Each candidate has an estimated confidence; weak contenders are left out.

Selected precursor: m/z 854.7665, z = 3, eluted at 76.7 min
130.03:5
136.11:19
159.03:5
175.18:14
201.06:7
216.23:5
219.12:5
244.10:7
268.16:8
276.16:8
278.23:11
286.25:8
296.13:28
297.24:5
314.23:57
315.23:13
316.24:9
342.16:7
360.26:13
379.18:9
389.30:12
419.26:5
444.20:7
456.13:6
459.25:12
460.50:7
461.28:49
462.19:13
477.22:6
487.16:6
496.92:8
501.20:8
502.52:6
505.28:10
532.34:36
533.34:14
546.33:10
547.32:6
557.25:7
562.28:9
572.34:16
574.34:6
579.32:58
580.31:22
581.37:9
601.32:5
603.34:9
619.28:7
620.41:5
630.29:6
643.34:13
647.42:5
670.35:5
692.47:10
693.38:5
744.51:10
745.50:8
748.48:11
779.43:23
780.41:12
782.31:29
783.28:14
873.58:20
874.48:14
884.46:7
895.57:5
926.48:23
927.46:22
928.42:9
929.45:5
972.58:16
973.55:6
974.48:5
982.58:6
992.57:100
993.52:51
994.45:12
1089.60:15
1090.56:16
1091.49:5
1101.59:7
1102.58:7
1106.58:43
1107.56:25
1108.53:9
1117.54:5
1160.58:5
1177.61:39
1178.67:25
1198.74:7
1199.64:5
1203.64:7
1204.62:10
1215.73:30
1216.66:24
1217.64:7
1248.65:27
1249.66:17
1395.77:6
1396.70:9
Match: WEQLLTGTAM[+15.9949]SINEVENQILTR
Confidence in the match: probable, 90%
Next best: none in contention
Explained intensity: 17%
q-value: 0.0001
Organism: Exaiptasia diaphana
Peaks accounted for: 175.18: y1; 276.16: y2; 389.30: y3; 444.20: b3; 502.52: y4; 557.25: b4; 630.29: y5; 670.35: b5; 744.51: y6; 782.31: y13++; 873.58: y7; 874.48: y7 13C; 972.58: y8; 973.55: y8 13C; 982.58: b9-H2O; 1101.59: y9; 1198.74: y10-NH3; 1199.64: y10-NH3 13C; 1215.73: y10; 1216.66: y10 13C

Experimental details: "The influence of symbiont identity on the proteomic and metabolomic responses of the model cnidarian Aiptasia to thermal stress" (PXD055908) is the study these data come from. The sample was taken from Exaiptasia diaphana. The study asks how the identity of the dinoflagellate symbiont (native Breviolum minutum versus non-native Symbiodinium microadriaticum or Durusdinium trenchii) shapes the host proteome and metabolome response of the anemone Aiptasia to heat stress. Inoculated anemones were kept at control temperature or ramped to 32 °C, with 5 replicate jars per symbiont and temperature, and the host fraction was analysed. Conditions of this sample: material: host tissue fraction (symbionts removed). The digestion used trypsin. Precursors were fragmented using HCD; instrument: Orbitrap Fusion Lumos. Fragment m/z values are accurate only to about 0.5.